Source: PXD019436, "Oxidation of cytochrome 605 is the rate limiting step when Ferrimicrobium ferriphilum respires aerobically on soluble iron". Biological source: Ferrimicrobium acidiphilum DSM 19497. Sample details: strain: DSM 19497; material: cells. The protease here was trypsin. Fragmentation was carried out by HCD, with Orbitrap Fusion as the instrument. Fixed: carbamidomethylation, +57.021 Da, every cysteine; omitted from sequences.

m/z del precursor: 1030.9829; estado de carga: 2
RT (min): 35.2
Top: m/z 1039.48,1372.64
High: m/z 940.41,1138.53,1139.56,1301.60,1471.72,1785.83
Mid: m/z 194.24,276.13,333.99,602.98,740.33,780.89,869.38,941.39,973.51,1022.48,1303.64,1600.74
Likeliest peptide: FQGQEVAYVVAEDEYSAR (prob. 99%)
Modifications: none
Monoisotopic mass: 2059.9487 Da
Mass error: +1.2 ppm
Matched intensity: 81%
Protein: Carbon monoxide dehydrogenase large chain (cutL2, A0A0D8FV27)
Location: 113-130
Observed mass: 2059.951 Da
Residues whose order the peaks leave open: F1-Q2, G3-Q4, D13-R18
Ion assignments:
b2 276.13
y6 740.33
y7 869.38
y8 940.41
b9 1022.48
y9 1039.48
y10 1138.53
y11 1301.60
b12-H2O 1303.64
y12 1372.64
y13 1471.72
y14 1600.74
y16 1785.83